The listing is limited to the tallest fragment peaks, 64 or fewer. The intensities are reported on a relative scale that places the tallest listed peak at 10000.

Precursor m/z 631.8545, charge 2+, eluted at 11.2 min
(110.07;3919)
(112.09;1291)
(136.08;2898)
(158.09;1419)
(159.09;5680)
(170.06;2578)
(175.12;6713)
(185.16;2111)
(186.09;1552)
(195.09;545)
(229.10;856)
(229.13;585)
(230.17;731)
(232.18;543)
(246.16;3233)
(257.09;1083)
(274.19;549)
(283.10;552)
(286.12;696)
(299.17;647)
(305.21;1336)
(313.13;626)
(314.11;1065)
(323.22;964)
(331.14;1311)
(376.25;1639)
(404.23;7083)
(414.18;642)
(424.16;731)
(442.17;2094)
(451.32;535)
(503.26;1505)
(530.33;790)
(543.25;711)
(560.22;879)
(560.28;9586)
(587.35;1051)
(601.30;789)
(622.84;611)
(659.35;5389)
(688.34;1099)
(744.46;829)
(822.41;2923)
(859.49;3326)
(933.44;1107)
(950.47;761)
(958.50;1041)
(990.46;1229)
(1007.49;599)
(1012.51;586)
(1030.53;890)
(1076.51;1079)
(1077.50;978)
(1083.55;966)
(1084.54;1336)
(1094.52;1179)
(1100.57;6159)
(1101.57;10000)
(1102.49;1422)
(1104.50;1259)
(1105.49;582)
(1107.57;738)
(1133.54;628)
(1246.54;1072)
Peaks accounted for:
112.09: imm(R-NH3)
158.09: y1-NH3
175.12: y1
305.21: whole tag
404.23: y3
530.33: b2
622.84: p-H2O^2+
744.46: b4
859.49: b5
Ranked matches:
1. [+304.2071]-PQTLDTQR	0.90
Elemental formula: C47[13C]7H92N14[15N]2O18 | Matched intensity: 20% | From protein: Choline dehydrogenase, mitochondrial (Chdh, Q8BJ64) | Measured neutral mass: 1261.694 Da | Order taken from the database: P1-Q2, T3-L4, T6-Q7

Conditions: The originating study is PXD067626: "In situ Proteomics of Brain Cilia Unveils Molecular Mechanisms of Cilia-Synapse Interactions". This sample is of Mus musculus origin. Sample details: extract: streptavidin-enriched biotinylated proteins; fraction: fraction 4. The peptides result from digestion with trypsin. Ions fragmented via HCD.